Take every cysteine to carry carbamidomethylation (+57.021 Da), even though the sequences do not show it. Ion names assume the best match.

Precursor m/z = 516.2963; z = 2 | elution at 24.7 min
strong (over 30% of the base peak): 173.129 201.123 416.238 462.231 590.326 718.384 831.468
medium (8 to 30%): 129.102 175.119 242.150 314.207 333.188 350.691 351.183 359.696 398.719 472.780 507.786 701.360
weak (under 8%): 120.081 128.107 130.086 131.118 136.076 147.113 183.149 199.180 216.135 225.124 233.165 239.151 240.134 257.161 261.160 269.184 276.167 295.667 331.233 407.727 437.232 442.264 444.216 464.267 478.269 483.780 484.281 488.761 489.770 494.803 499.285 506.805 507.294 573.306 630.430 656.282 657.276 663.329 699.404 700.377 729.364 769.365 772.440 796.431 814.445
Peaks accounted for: {"y1": 175.119, "y2": 276.167, "y3": 333.188, "y4": 462.231, "y5": 590.326, "y5^2": 295.667, "y6": 718.384, "y6^2": 359.696, "y7": 831.468, "y7^2": 416.238, "y8^2": 472.780, "b2": 201.123, "b3": 314.207, "b4": 442.264, "b6": 699.404, "y4-H2O": 444.216, "y6-H2O": 700.377, "y6-NH3": 701.360, "y6-H2O^2": 350.691, "y6-NH3^2": 351.183, "y7-NH3": 814.445, "y7-NH3^2": 407.727, "y8-NH3^2": 464.267, "a2": 173.129, "precursor-H2O^2": 507.294, "precursor-NH3^2": 507.786, "int. LQ": 242.150, "int. QK": 257.161, "int. LQKE": 499.285}
Possible identities:
1. SILQKEGTR: 99%
Modified residues: none
Mass error: +0.9 ppm
Explained intensity: 87%
Cleavages seen: 8 of 8
Order not fixed by the main ion series: none

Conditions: Sample conditions: run type: standard. Fragmentation was done with HCD. Sample: chemically synthesised peptides.